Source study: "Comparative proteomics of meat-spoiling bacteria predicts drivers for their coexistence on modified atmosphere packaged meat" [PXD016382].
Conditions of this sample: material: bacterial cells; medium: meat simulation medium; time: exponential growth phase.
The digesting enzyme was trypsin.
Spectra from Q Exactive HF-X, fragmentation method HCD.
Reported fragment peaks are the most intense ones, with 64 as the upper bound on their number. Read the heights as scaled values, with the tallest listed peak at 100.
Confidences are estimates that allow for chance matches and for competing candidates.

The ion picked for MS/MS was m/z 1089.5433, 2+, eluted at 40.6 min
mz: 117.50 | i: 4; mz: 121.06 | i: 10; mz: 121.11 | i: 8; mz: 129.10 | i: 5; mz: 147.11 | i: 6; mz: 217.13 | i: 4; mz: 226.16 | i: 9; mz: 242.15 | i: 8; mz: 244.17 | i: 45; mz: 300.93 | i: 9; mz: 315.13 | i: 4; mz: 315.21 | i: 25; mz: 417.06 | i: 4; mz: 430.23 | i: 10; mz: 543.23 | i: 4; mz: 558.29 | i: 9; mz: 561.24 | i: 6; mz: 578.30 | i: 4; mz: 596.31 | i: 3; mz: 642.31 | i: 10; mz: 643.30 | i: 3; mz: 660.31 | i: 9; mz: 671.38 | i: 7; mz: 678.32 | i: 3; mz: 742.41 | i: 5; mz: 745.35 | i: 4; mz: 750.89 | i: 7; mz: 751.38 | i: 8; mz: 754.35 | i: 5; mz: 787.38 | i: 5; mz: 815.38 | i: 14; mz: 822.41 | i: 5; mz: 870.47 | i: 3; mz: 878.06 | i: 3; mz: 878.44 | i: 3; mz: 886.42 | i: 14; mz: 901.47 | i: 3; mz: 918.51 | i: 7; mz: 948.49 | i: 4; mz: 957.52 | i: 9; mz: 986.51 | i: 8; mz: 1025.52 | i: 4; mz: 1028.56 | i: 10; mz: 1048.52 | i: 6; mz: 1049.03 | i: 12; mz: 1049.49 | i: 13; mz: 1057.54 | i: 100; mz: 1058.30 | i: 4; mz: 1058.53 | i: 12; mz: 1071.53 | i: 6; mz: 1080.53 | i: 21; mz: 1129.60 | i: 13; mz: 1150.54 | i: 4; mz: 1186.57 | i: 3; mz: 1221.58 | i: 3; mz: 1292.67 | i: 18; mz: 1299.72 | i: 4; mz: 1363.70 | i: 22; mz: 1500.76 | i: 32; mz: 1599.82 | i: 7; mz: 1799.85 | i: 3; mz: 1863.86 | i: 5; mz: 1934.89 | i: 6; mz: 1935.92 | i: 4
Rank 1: AGTM[Oxidation]TTVHAYTASQALQDAPK
Assignment confidence: near certain, 99%
Competing matches: none in contention
Chemical formula: C92H148N26O33S
Precursor error: +13.7 ppm
Intensity explained: 76%
Precursor neutral mass: 2177.072 Da
Marked peaks: 147.11 (y1), 244.17 (y2), 315.21 (y3), 430.23 (y4), 558.29 (y5), 671.38 (y6), 742.41 (y7), 870.47 (y8), 957.52 (y9), 1028.56 (y10), 1129.60 (y11), 1292.67 (y12), 1363.70 (y13), 1500.76 (y14), 750.89 (y14²⁺), 1599.82 (y15), 901.47 (y17²⁺), 1025.52 (y19²⁺), 678.32 (b7), 815.38 (b8), 886.42 (b9), 1049.49 (b10), 1150.54 (b11), 1221.58 (b12), 754.35 (b15²⁺), 1863.86 (b18), 1934.89 (b19), 129.10 (y1-H2O), 226.16 (y2-H2O), 561.24 (b6-H2O), 660.31 (b7-H2O), 751.38 (b8-CH4SO), 745.35 (b15-H2O²⁺), 787.38 (a8), 1057.54 (prec-CH4SO²⁺), 1080.53 (prec-H2O²⁺), 242.15 (internal LQ), 315.13 (internal QDA)